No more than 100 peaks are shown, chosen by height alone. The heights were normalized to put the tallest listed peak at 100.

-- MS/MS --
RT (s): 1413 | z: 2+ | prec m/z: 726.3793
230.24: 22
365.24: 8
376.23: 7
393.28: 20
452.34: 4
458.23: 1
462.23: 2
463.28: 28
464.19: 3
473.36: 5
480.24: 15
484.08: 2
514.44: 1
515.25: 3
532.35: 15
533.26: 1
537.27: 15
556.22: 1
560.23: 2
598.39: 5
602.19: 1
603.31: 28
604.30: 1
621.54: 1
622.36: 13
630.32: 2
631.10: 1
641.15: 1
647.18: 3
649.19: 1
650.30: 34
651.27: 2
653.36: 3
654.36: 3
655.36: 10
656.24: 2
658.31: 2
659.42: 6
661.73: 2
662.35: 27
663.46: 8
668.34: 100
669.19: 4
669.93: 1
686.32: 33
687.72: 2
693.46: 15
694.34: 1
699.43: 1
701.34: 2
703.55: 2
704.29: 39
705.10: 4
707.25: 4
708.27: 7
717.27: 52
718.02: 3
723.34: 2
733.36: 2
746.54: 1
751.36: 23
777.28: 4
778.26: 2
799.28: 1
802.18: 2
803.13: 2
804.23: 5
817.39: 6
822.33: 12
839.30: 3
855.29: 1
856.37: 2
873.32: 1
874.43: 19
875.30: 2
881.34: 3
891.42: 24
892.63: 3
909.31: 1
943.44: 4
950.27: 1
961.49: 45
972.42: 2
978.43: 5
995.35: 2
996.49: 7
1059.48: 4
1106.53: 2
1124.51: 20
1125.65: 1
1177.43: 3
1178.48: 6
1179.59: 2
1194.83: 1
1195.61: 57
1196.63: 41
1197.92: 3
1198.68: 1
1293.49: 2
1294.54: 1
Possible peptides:
1. [TMT6plex]-YSGLTAS[Phospho]SK[TMT6plex]: 75%
2. [TMT6plex]-YSGLTASS[Phospho]K[TMT6plex]: 25%
The site of the modification is ambiguous.
Precursor neutral mass: 1450.744 Da
Peak assignments (top candidate): 365.24 (a1) | 376.23 (y1) | 393.28 (b1) | 452.34 (a2) | 463.28 (y2) | 464.19 (y2+i) | 480.24 (b2) | 532.35 (y3-H3PO4) | 533.26 (y3-H3PO4+i) | 537.27 (b3) | 603.31 (y4-H3PO4) | 604.30 (y4-H3PO4+i) | 622.36 (a4) | 630.32 (y3) | 650.30 (b4) | 651.27 (b4+i) | 701.34 (y4) | 704.29 (y5-H3PO4) | 705.10 (y5-H3PO4+i) | 717.27 (precursor-H2O^2) | 751.36 (b5) | 817.39 (y6-H3PO4) | 822.33 (b6) | 874.43 (y7-H3PO4) | 875.30 (y7-H3PO4+i) | 891.42 (b7-H3PO4) | 961.49 (y8-H3PO4) | 978.43 (b8-H3PO4) | 1059.48 (y8)

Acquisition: The analysed material came from Homo sapiens. The sample: strain: HEK293T; material: cells; extract: phosphopeptide enrichment (Fe-NTA); fraction: 6. The peptides come from proteins digested with trypsin. Run on Orbitrap Fusion Lumos, fragmented with CID. MS2 resolution: low (0.5 m/z tolerance).